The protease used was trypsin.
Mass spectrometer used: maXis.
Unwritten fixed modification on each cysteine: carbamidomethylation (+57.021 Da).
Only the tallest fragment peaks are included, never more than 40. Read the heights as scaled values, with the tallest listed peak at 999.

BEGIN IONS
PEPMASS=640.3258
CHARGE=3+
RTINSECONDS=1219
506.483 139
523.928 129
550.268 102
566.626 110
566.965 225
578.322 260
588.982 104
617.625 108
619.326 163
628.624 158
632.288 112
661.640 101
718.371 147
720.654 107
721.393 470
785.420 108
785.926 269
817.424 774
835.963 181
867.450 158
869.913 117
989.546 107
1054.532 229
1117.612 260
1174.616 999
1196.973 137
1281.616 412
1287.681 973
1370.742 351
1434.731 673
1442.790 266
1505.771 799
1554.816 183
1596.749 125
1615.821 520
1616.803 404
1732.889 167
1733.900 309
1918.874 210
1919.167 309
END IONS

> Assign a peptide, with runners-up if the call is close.
GEVQAM[+15.9949]LGQSTEELRVR
Probability correct: 99%

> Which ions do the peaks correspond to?
| m/z | ion |
|---|---|
| 989.546 | y8 |
| 1117.612 | y9 |
| 1174.616 | y10 |
| 1287.681 | y11 |
| 1434.731 | y12 |
| 1505.771 | y13 |
| 817.424 | y14++ |
| 1732.889 | y15 |
| 1370.742 | y12-CH4SO |
| 1615.821 | y14-H2O |
| 1616.803 | y14-NH3 |
| 785.420 | y14-CH4SO++ |
| 1733.900 | y15 M+1 |

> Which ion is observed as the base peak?
m/z 1174.616 is assigned as y10, that is, the last 10 residues (GQSTEELRVR), charge 1+.

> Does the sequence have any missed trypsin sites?
Yes: after R15 (1 in all).

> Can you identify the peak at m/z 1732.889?
The peak at m/z 1732.889 comes from y15, that is, the last 15 residues (VQAMLGQSTEELRVR), charge 1+.

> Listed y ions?
y8, y9, y10, y11, y12, y13, y14 and y15.